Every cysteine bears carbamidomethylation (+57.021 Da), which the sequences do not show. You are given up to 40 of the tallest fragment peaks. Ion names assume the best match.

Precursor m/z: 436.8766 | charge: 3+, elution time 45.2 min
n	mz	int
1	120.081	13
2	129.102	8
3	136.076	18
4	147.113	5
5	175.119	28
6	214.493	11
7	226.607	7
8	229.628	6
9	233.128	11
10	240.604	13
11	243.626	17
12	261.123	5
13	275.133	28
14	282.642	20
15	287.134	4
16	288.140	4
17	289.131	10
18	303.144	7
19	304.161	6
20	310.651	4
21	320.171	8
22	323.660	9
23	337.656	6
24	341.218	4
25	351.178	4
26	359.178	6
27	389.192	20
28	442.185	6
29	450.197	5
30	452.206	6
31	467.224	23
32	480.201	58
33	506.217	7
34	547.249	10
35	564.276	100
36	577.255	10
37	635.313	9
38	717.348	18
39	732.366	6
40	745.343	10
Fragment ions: 564.276: y4; 480.201: b3; 175.119: y1; 467.224: y3; 282.642: y4++; 136.076: immonium Y; 717.348: a6; 240.604: b3++; 233.128: PY-CO internal; 289.131: b4++; 547.249: y4-NH3; 577.255: b4; 745.343: b6; 635.313: y5; 320.171: b2; 303.144: b2-NH3; 304.161: y2; 452.206: a3; 337.656: b5++; 732.366: y6; 261.123: PY internal; 450.197: y3-NH3; 287.134: y2-NH3
Leading candidate: YRCPPAPYER - confident, 99%
Mods: only the fixed ones
Calculated monoisotopic mass: 1307.6081 Da
Precursor mass error: -0.1 ppm
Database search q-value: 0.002
Measured neutral mass: 1307.608 Da
Residues whose order the peaks leave open: Y1-R2

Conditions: The sample: organism: microbial mat metagenome (Epsilon- and Gammaproteobacteria); material: filamentous microbial biofilm; setting: shallow-water marine gas vent, about 3 m depth; extract: total protein, Laemmli buffer and urea, in-gel trypsin digest; method: label-free nanoLC-MS/MS, C18, Q Exactive HF, data-dependent acquisition. The protease used was trypsin.